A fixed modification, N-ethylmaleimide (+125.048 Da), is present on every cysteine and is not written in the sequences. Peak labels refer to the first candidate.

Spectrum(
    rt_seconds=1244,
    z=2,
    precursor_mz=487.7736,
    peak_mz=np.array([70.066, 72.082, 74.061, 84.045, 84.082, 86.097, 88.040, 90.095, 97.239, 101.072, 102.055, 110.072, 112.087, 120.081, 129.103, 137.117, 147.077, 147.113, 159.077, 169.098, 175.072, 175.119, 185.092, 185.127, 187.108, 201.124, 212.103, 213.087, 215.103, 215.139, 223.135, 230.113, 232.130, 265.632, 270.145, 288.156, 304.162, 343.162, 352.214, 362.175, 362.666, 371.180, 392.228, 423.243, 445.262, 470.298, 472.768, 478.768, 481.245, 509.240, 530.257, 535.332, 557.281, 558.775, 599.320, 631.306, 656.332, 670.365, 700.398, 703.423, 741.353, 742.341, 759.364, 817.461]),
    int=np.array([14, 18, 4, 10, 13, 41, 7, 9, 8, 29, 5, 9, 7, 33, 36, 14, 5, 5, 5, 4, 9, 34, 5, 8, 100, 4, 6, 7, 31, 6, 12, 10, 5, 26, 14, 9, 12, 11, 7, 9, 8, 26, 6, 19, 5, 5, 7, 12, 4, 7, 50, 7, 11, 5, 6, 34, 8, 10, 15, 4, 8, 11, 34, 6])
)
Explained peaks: y1+ at 175.119, y3+ at 445.262, b2+ at 175.072, b3+ at 288.156, y4-NH3+ at 557.281, y5-NH3+ at 670.365, y6-NH3++ at 392.228, b3-H2O+ at 270.145, a2+ at 147.077, precursor-H2O++ at 478.768, Imm-E-H2O at 84.045, Imm-L/I at 86.097, Imm-E at 102.055, Imm-R-NH3 at 112.087
Possible sequences:
1. SSLLENRR | 90%
Formula: C39H71N15O14; Explained intensity: 20%; Bond coverage: 4 of 7; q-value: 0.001; Observed mass: 973.533 Da; Stretches of unproven order: L4-E5, N6-R7

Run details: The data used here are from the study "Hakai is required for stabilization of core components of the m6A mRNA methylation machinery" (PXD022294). The sample was taken from Drosophila melanogaster. The sample: strain: S2R+; material: cells; silac mix: Hakai knockdown (heavy) vs lacZ control knockdown (light), forward. The enzyme used for digestion was trypsin. Precursors were fragmented using HCD; instrument: Q Exactive Plus.